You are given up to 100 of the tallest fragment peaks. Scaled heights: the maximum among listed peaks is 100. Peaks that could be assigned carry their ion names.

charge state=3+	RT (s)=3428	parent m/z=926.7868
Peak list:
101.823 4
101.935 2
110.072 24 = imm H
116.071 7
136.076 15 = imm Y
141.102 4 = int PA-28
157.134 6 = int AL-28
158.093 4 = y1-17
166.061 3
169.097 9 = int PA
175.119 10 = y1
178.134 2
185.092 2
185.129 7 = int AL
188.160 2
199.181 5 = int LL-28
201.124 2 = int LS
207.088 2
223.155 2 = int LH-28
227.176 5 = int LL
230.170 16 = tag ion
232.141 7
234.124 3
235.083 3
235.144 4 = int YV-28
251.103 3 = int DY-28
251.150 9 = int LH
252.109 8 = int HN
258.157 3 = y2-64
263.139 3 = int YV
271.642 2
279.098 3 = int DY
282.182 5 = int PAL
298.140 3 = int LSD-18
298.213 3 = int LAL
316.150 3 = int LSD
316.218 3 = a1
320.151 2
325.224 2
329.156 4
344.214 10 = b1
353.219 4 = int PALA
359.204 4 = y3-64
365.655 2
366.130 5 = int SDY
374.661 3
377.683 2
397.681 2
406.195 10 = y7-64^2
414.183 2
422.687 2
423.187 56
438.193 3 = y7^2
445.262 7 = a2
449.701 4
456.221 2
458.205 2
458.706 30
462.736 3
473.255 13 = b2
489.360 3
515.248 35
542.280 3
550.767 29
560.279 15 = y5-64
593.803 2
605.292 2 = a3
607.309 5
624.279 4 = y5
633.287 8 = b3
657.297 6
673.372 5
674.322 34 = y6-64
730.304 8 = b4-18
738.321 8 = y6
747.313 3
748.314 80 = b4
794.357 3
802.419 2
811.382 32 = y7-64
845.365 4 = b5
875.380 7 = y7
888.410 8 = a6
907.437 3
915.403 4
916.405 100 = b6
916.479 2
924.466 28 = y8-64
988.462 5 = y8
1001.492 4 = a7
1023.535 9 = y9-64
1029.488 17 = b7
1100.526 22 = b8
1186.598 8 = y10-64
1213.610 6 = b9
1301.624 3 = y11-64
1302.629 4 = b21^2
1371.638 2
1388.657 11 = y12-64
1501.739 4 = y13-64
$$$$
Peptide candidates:
  [TMT6plex]-NEC[Carbamidomethyl]DPALALLSDYVLHNSNTM[Oxidation]R	99%
PTMs: a TMT 6/10/11-plex tag on the N-terminus, carbamidomethylation on C3 and oxidation on M21
Matched intensity: 71%
Protein match: 26S proteasome non-ATPase regulatory subunit 2 (Psmd2, Q8VDM4)
Position in protein: 457-478
Taxon: Mus musculus
Measured neutral mass: 2777.339 Da

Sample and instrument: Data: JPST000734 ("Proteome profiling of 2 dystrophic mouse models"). The sample was taken from Mus musculus. Sample conditions: strain: C57BL/6 background; material: tibialis anterior muscle; health: mixed: healthy and Duchenne muscular dystrophy models; multiplexed genotypes: wild type, mdx, mdx52 (3 mice each); fraction: IEF fraction 43. Protease used: trypsin. Measured on Q Exactive (HCD).